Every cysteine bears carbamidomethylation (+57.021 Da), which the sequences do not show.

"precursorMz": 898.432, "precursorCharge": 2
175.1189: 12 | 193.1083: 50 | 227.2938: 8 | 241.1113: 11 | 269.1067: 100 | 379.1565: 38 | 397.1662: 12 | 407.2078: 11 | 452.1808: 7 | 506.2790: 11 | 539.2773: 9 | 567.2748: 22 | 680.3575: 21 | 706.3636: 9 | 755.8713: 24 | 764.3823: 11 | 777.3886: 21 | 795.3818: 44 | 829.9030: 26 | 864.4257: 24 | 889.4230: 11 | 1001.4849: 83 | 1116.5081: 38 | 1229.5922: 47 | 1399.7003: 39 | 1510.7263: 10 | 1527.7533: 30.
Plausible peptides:
* HMQGLLDHSAAEVMTR 99%
Monoisotopic mass: 1794.8505 Da; Share of listed intensity explained: 91%; Bonds covered: 12 of 15; Species: Paracoccus denitrificans; Order not shown by the fragments: G4-L5, A11-E12, M14-T15
Fragment matches:
ion	m/z
y1+	175.1189
y3+	407.2078
y4+	506.2790
y6+	706.3636
y7+	777.3886
y8+	864.4257
y9+	1001.4849
y10+	1116.5081
y11+	1229.5922
y13+	1399.7003
y14+	1527.7533
y14++	764.3823
y15++	829.9030
b2+	269.1067
b3+	397.1662
b5+	567.2748
b6+	680.3575
b7+	795.3818
y14-NH3+	1510.7263
y14-NH3++	755.8713
b3-H2O+	379.1565
a2+	241.1113
a5+	539.2773
p-H2O++	889.4230

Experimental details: The biological material was derived from Paracoccus denitrificans PD1222. Conditions of this sample: strain: PD1222; material: cells; time: mid-exponential phase; extract: SDS lysate, tryptic peptides (SP3). The digest was prepared with trypsin. What were the spectra measured on? Q Exactive.